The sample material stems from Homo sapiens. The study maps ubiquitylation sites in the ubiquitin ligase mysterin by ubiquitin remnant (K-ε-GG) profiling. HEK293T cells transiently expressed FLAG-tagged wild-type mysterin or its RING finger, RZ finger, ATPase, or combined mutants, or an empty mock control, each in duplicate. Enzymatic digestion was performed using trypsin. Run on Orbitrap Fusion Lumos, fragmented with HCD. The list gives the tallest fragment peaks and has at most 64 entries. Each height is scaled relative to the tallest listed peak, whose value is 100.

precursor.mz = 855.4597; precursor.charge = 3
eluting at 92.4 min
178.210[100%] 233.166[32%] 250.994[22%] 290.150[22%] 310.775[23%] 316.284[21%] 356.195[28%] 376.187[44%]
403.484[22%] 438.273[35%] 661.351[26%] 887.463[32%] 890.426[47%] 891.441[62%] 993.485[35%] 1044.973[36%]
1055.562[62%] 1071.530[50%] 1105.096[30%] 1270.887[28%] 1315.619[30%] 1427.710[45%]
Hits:
1. [Acetyl]-AK[GG]VSVLNVAVLENPSPFHSPFR [tentative]
Neutral mass: 2563.357 Da
Labelled peaks: 356.195: b2 | 887.463: y7 | 1055.562: y19(2+) | 1071.530: y9 | 1105.096: y20(2+) | 1427.710: y12